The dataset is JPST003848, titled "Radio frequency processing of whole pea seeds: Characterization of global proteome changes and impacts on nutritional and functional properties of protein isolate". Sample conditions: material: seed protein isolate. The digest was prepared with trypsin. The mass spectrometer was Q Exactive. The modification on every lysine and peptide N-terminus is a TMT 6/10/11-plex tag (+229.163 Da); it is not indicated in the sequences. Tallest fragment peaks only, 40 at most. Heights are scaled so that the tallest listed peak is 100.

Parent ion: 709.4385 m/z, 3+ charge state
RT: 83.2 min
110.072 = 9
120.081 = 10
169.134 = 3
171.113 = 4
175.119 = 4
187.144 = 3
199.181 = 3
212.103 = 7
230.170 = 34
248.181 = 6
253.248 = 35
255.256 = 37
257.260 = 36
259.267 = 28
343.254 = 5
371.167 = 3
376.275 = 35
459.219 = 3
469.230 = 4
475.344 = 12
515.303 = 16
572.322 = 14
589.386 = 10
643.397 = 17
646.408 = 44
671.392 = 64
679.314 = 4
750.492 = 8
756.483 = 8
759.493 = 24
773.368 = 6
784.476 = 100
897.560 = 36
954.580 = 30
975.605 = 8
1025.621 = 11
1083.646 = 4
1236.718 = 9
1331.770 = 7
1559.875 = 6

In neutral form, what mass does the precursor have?
Take the m/z, subtract 1.00728, multiply what remains by 3, and you get 2125.294 Da.

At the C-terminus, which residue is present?
Residue: lysine (K).

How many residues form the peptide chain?
It contains 18 residues.

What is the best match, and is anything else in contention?
IGDGVLIGAGATILGNVK (prob. 99%)

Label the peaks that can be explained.
171.113 internal-IG, 230.170 whole tag, 343.254 b1, 376.275 y1, 475.344 y2, 515.303 b3, 572.322 b4, 589.386 y3, 643.397 a5, 646.408 y4, 671.392 b5, 756.483 a6, 759.493 y5, 784.476 b6, 897.560 b7, 954.580 b8, 1025.621 b9, 1236.718 b12-H2O

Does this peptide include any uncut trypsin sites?
Zero.

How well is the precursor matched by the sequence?
The theoretical m/z is 709.4365, which gives an error of +2.8 ppm.